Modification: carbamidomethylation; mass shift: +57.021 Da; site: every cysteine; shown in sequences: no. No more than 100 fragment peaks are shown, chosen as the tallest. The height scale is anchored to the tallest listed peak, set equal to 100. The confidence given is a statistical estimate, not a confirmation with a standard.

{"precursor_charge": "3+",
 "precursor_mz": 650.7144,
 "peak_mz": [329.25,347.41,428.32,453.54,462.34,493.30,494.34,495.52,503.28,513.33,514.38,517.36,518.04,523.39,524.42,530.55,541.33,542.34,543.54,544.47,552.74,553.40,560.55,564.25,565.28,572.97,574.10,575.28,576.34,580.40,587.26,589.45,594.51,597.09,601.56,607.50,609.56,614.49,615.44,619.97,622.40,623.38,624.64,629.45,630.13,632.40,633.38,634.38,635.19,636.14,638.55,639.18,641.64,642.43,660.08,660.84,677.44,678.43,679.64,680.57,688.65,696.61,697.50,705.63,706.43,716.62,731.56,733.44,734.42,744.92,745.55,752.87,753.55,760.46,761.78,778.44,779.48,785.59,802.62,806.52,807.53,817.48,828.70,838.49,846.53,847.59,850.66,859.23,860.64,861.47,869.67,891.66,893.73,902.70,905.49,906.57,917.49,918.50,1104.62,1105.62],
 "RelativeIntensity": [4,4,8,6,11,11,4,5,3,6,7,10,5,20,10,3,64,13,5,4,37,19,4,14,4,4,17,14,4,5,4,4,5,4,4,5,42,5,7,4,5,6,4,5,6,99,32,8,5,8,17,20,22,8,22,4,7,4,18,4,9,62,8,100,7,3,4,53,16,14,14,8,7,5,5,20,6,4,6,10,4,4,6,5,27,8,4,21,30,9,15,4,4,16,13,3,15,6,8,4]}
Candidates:
1. LVSQLPPAVQALTGIDLSK	high
Modified residues: none; Chemical formula: C88H152N22O27; Error: +0.8 ppm; Share of listed intensity explained: 65%; Bonds covered: 14 of 18; Neutral mass: 1949.121 Da; Residues whose order the peaks leave open: L1-V2, S3-Q4, P7-A8, D16-L17
Fragment assignments:
y3-18: 329.25
b4: 428.32
y4: 462.34
b10^2: 517.36
b5-18 or y10^2: 523.39
b5: 541.33
b5 isotope: 542.34
b11^2: 552.74
y11^2: 572.97
b12^2: 609.56
y6: 632.40
y6 isotope: 633.38
b6: 638.55
b13^2: 660.08
b14-18^2: 679.64
b14^2: 688.65
y14-18^2: 696.61
y14^2: 705.63
y7: 733.44
y7 isotope: 734.42
b15^2: 744.92
b8: 806.52
b8 isotope: 807.53
y8: 846.53
y8 isotope: 847.59
b17^2: 859.23
y17-18^2: 860.64
y17^2: 869.67
b18^2: 902.70
b9: 905.49
b9 isotope: 906.57
y9: 917.49
y9 isotope: 918.50
b11: 1104.62
b11 isotope: 1105.62

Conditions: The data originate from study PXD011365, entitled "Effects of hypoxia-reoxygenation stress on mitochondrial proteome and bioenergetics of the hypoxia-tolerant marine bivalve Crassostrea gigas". The origin of the sample is Magallana gigas. Conditions of this sample: material: gill mitochondria; extract: phosphoprotein-enriched mitochondrial proteins. enzyme=trypsin. The fragment scans are low resolution (about ±0.5 m/z).